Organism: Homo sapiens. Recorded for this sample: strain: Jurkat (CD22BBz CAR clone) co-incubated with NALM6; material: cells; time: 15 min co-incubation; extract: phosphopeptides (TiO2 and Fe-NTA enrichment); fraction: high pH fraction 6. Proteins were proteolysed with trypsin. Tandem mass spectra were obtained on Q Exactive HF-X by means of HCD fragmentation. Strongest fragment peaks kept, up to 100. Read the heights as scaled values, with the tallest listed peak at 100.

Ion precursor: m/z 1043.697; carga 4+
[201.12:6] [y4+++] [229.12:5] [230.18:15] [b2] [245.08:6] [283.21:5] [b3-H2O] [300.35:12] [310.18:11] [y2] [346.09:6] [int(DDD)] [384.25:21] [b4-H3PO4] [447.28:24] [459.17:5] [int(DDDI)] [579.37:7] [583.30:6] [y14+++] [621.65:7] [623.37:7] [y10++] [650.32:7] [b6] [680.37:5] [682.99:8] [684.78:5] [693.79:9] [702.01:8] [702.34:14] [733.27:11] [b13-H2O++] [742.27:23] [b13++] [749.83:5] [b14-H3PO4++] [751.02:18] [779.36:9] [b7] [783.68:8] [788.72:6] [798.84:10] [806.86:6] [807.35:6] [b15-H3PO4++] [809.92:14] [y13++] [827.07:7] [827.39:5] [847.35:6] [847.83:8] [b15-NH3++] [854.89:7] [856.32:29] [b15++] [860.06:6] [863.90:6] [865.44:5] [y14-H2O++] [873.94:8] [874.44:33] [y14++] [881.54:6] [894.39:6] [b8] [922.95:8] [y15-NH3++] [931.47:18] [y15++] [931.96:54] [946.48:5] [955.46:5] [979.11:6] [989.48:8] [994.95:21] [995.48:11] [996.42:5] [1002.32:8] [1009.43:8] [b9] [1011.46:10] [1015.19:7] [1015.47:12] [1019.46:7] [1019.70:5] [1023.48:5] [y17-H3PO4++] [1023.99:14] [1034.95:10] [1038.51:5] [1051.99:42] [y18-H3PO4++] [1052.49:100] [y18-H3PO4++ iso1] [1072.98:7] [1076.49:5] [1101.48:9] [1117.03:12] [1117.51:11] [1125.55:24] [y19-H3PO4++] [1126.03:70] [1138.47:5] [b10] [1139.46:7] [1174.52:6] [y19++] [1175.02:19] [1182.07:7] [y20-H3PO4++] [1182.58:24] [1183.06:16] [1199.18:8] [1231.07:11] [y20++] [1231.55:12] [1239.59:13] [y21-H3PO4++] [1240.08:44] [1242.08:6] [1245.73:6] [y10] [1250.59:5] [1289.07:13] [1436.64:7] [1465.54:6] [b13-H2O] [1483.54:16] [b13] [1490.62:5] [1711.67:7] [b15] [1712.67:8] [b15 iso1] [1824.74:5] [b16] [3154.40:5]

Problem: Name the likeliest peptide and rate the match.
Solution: K(+4)PAT(ph)PAEDDEDDDIDLFGS(ph)DNEEEDK(+4)EAAQLR(+6)EER(+6) (98%)